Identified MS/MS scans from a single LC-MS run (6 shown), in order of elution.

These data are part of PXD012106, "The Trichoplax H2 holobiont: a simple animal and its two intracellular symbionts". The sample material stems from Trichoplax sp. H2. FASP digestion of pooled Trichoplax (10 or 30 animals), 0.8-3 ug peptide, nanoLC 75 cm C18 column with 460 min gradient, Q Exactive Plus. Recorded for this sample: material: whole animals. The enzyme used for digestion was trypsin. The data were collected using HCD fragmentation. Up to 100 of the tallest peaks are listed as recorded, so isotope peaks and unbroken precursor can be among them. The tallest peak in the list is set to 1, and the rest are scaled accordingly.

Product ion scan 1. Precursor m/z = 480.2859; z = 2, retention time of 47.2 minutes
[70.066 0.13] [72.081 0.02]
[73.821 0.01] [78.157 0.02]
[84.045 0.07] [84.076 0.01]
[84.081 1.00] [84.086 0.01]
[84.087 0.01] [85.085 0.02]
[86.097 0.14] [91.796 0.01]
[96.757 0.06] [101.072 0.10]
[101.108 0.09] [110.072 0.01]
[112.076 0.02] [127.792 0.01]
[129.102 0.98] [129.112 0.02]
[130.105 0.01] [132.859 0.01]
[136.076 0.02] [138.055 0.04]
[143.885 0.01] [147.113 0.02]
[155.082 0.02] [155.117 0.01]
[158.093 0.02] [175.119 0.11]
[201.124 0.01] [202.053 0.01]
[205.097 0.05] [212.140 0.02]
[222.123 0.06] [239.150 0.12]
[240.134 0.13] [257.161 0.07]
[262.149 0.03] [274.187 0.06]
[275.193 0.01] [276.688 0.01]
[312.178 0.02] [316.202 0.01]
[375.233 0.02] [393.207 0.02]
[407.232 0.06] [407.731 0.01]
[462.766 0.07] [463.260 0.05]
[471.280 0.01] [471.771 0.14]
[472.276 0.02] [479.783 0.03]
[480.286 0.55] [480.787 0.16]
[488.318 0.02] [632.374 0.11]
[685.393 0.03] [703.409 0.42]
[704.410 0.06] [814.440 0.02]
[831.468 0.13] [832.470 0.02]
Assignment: KQAGSLLSR
Reliability: secure
Identified fragments: y1 (175.119), y2 (262.149), y3 (375.233), y4 (488.318), y6 (632.374), y7 (703.409), y8 (831.468), b2 (257.161), y1-NH3 (158.093), y7-H2O (685.393), y8-NH3 (814.440), y8-H2O(2+) (407.232), b2-H2O (239.150), b2-NH3 (240.134), a1 (101.108), precursor-H2O(2+) (471.280), precursor-NH3(2+) (471.771), precursor(2+) (480.286), Q-NH3 immonium (84.045), K-NH3 immonium (84.081), L/I immonium (86.097), Q immonium (101.072), R immonium (129.112), K-NH3 immonium M+1 (85.085), y8-H2O(2+) M+1 (407.731), precursor-NH3(2+) M+1 (472.276), precursor(2+) M+1 (480.787), y7 M+1 (704.410), y8 M+1 (832.470)

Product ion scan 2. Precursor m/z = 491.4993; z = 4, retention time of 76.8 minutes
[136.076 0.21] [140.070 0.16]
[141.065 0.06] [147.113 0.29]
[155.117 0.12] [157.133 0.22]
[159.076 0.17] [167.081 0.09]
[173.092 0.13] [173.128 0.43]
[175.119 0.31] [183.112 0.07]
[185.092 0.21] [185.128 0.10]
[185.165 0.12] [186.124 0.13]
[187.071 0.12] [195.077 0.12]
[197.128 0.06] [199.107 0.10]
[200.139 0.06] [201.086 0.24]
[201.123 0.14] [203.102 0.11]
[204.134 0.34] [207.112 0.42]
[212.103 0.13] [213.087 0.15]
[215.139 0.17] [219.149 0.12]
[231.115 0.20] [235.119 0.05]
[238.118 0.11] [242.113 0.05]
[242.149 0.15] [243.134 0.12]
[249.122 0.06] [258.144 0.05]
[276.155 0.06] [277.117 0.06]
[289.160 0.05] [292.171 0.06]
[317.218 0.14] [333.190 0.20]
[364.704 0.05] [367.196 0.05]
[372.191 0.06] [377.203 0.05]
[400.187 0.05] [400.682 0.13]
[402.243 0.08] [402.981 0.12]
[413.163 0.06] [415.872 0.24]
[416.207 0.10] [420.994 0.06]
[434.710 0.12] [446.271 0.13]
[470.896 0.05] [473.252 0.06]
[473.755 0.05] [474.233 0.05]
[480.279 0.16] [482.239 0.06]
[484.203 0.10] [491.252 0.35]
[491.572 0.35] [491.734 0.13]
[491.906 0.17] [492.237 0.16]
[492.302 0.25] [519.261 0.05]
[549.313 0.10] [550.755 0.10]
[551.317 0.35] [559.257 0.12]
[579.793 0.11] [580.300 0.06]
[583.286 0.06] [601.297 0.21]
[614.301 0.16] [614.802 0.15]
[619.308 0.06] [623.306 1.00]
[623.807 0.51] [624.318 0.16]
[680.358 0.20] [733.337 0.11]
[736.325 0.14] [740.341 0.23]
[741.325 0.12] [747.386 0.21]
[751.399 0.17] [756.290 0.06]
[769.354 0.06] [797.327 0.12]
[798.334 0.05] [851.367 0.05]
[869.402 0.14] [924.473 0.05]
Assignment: EFLQTVPENERDKTEK
Reliability: probable
Identified fragments: y1 (147.113), y2 (276.155), y3 (377.203), y10(2+) (623.306), y10(3+) (415.872), b2 (277.117), b5 (619.308), y2-H2O (258.144), y10-H2O(2+) (614.301), b3-H2O (372.191), b5-H2O (601.297), a2 (249.122), y10(3+) M+1 (416.207), y10-H2O(2+) M+1 (614.802), y10(2+) M+1 (623.807)

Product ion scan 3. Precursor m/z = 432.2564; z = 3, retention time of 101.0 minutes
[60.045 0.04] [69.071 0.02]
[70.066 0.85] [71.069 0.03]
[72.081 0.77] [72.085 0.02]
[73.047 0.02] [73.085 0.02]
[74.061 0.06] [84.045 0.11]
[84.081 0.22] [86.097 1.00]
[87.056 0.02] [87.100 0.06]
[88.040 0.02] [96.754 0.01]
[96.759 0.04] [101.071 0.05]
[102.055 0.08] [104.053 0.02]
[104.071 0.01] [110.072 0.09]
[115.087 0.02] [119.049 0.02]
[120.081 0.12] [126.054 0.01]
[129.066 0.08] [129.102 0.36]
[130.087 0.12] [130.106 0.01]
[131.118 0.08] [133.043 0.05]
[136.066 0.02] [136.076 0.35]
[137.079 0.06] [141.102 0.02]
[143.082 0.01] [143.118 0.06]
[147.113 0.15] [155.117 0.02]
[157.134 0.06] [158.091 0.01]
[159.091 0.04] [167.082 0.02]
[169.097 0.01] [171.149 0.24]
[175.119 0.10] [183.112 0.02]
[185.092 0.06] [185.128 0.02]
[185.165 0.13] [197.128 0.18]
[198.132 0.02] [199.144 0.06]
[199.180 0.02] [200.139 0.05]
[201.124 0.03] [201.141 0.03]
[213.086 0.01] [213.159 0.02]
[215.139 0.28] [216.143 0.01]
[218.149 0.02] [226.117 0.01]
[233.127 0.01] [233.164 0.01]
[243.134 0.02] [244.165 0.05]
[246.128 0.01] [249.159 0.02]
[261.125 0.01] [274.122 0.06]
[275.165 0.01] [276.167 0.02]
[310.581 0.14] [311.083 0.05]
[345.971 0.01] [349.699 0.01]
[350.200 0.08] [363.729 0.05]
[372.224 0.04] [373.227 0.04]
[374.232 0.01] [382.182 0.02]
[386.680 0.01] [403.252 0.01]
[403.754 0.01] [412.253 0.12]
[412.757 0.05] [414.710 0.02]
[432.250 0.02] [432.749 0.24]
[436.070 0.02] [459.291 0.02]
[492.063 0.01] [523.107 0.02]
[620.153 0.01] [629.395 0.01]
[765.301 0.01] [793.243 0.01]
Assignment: VVLC[Carbamidomethyl]PPAVSKPK
Reliability: secure
Identified fragments: y1 (147.113), y1(2+) (74.061), y2 (244.165), y4 (459.291), y6 (629.395), y7(2+) (363.729), y8(2+) (412.253), b2 (199.144), y1-H2O (129.102), y1-NH3 (130.087), y8-H2O(2+) (403.252), a2 (171.149), int(PA-CO) (141.102), int(PA) (169.097), int(VL-CO) (185.165), int(VL) (213.159), int(LC[Carbamidomethyl]-CO) (246.128), int(LC[Carbamidomethyl]) (274.122), S immonium (60.045), P immonium (70.066), V immonium (72.081), K-NH3 immonium (84.081), L/I immonium (86.097), C(cam) immonium (133.043), P immonium M+1 (71.069), V immonium M+1 (73.085), L/I immonium M+1 (87.100), y1-H2O M+1 (130.106), y8(2+) M+1 (412.757)

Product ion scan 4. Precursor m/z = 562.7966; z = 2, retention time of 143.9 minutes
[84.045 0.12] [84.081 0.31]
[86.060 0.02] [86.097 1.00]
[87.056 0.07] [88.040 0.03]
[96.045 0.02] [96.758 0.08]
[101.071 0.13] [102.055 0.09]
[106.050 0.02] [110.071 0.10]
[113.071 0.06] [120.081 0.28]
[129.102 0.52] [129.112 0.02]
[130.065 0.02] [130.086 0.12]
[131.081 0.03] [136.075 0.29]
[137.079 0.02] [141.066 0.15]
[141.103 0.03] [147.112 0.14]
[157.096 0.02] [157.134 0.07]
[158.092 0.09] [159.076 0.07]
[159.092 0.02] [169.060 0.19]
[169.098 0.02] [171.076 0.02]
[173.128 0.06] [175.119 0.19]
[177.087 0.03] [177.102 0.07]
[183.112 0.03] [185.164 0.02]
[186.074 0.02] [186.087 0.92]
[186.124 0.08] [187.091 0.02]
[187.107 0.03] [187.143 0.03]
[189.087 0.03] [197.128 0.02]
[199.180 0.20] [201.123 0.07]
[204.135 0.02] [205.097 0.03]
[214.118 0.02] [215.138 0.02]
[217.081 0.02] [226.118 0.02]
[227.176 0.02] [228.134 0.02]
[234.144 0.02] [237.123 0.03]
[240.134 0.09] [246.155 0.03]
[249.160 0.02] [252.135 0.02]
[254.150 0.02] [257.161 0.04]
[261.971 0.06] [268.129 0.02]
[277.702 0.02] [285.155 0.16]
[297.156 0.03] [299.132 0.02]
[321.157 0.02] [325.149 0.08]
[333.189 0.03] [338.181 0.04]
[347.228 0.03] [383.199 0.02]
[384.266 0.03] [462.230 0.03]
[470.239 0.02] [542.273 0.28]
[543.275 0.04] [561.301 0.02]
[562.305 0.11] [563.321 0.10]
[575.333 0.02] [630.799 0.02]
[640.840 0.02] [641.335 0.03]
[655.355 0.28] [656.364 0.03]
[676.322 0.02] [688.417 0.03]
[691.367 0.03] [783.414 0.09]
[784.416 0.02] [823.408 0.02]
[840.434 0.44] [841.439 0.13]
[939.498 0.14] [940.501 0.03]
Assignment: ANVGQLGFYR
Reliability: secure
Identified fragments: y1 (175.119), y2 (338.181), y4 (542.273), y5 (655.355), y6 (783.414), y7 (840.434), y8 (939.498), b2 (186.087), b3 (285.155), b5 (470.239), y2-NH3 (321.157), y7-NH3 (823.408), b2-NH3 (169.060), b3-NH3 (268.129), b4-NH3 (325.149), a2 (158.092), a3 (257.161), int(VG-CO) (129.102), int(VG) (157.096), int(GF-CO) (177.102), int(NV-CO) (186.124), int(GF) (205.097), int(NV) (214.118), Q-NH3 immonium (84.045), L/I immonium (86.097), N immonium (87.056), Q immonium (101.071), F immonium (120.081), R immonium (129.112), Y immonium (136.075), Y immonium M+1 (137.079), b2 M+1 (187.091), y4 M+1 (543.275), y5 M+1 (656.364), y6 M+1 (784.416), y7 M+1 (841.439), y8 M+1 (940.501)

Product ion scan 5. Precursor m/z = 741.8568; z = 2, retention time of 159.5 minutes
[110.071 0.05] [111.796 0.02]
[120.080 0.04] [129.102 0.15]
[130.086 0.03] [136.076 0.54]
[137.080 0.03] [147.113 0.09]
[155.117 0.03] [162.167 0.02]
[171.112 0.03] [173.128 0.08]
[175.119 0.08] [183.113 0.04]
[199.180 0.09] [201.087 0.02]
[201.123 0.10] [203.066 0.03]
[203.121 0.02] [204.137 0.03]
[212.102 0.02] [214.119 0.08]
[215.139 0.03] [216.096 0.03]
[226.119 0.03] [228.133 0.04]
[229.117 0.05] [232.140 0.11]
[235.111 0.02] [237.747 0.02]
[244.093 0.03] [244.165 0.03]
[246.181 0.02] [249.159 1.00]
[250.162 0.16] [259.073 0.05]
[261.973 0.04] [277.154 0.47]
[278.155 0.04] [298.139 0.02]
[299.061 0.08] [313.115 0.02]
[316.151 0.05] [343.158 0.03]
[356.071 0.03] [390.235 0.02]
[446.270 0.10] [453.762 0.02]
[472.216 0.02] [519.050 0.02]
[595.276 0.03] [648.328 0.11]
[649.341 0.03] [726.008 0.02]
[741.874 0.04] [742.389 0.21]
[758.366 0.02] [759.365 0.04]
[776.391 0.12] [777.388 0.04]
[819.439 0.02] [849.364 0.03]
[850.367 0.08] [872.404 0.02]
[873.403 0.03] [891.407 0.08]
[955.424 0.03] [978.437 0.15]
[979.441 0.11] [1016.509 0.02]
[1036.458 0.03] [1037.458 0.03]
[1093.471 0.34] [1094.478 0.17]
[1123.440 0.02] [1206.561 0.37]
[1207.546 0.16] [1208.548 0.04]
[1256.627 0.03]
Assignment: YILDSDQSDTLGR
Reliability: secure
Identified fragments: y1 (175.119), y2 (232.140), y4 (446.270), y6 (648.328), y7 (776.391), y8 (891.407), y9 (978.437), y10 (1093.471), y11 (1206.561), b2 (277.154), b3 (390.235), b9 (1037.458), y6-NH3(2+) (316.151), y7-H2O (758.366), y7-NH3 (759.365), y8-H2O (873.403), y11-NH3(2+) (595.276), a2 (249.159), int(LG) (171.112), int(LD-CO) (201.123), int(DS) (203.066), int(TL) (215.139), int(QS) (216.096), int(LD) (229.117), int(DQ) (244.093), Y immonium (136.076), Y immonium M+1 (137.080), a2 M+1 (250.162), b2 M+1 (278.155), y7 M+1 (777.388), y9 M+1 (979.441), y10 M+1 (1094.478)

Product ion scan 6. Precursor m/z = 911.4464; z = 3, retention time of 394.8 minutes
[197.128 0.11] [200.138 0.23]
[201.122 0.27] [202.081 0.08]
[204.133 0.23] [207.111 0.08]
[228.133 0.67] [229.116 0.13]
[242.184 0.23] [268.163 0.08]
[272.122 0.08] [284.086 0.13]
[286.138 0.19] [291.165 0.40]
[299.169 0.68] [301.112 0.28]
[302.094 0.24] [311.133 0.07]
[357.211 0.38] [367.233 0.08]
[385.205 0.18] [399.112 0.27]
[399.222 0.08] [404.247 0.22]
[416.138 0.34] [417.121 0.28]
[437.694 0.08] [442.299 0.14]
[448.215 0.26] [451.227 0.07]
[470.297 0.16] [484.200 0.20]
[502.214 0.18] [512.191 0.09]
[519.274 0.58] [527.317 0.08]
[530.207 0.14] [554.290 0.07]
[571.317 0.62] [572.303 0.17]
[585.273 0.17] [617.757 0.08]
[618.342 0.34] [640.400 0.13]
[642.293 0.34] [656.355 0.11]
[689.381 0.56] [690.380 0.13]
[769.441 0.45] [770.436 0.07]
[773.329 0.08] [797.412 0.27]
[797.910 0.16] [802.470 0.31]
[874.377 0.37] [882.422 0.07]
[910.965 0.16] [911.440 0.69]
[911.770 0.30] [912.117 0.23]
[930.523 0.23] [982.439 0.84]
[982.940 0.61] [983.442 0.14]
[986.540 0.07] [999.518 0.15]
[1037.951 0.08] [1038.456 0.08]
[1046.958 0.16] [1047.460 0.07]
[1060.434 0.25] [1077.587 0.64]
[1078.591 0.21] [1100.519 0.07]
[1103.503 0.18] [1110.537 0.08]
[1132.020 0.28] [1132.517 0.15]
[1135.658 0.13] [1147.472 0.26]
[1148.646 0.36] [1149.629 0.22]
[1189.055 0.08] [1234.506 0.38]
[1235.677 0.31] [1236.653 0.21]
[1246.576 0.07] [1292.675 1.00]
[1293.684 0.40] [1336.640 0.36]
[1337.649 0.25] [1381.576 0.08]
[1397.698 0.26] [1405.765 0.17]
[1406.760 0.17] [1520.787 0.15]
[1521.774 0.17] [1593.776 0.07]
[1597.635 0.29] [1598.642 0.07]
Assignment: LKDIGLEPLGVSEFSSGETMGHSADR
Reliability: secure
Identified fragments: y4 (448.215), y5 (585.273), y6 (642.293), y7 (773.329), y8 (874.377), y8(2+) (437.694), y9(2+) (502.214), y10 (1060.434), y11 (1147.472), y12 (1234.506), y12(2+) (617.757), y13 (1381.576), y15 (1597.635), y19(2+) (982.439), y20(2+) (1046.958), y21(2+) (1103.503), y22(2+) (1132.020), b2 (242.184), b3 (357.211), b4 (470.297), b5 (527.317), b6 (640.400), b7 (769.441), b11 (1135.658), y20-H2O(2+) (1037.951), a4 (442.299), precursor(3+) (911.440), int(PLG) (268.163), int(DIG) (286.138), int(PLGV) (367.233), int(DIGL) (399.222), precursor(3+) M+1 (911.770), y19(2+) M+1 (982.940), y19(2+) M+2 (983.442), y20-H2O(2+) M+1 (1038.456), y20(2+) M+1 (1047.460), y22(2+) M+1 (1132.517), y15 M+1 (1598.642)